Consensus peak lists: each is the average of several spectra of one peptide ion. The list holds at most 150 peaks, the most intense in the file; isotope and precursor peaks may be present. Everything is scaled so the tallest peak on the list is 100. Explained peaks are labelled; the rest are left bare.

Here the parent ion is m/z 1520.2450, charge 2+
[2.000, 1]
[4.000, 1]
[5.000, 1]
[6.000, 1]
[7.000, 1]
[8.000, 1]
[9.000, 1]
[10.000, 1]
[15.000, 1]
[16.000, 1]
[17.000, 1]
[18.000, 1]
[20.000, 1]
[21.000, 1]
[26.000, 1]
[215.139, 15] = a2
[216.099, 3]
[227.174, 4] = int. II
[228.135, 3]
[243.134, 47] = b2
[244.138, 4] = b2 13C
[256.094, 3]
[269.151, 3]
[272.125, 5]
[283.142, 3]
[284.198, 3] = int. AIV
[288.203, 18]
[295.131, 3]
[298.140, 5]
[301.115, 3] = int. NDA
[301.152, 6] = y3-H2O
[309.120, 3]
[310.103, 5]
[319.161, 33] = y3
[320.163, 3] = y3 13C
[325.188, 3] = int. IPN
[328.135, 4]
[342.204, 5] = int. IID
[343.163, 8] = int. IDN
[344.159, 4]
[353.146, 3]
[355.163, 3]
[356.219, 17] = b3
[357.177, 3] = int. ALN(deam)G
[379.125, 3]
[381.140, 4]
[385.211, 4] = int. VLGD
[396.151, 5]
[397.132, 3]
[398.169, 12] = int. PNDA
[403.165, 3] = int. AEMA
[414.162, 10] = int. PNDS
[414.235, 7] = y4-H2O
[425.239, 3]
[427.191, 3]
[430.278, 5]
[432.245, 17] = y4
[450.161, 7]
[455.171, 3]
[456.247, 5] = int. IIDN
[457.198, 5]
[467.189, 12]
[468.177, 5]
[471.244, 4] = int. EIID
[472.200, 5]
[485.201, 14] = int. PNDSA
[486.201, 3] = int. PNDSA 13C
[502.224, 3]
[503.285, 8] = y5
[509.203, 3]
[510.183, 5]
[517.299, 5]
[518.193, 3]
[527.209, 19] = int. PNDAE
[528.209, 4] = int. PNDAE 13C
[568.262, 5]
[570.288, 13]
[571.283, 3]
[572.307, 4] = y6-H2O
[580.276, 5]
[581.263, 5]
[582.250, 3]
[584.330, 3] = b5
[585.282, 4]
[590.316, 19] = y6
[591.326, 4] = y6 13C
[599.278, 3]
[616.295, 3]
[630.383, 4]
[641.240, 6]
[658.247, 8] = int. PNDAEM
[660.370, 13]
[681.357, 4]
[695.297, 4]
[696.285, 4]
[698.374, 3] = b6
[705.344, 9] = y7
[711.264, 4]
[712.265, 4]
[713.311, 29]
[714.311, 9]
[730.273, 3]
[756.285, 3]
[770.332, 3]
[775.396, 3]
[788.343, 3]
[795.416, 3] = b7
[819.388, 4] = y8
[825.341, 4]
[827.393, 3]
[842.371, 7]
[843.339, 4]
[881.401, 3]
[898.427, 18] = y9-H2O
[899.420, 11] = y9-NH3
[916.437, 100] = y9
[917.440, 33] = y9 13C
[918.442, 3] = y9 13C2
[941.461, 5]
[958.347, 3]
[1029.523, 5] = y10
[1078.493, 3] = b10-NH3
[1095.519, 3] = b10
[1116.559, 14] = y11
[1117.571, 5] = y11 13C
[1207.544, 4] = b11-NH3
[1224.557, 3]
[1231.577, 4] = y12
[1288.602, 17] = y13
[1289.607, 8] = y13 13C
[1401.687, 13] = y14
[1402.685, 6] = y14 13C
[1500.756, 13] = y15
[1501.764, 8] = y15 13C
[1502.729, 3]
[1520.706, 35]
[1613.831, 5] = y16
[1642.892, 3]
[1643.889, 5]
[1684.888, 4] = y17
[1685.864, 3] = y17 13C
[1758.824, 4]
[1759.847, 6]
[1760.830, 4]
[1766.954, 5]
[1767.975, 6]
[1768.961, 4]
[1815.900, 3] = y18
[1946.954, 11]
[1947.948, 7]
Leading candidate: LEIIDNPNDAEMAIVLGDSIPNDSALN(deam)GK
Confidence in the match: 99%
Elemental formula: C129H211N33O49S; Backbone bonds with an ion: 22 of 28

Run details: The sample derives from Escherichia coli. Fragmentation method: HCD.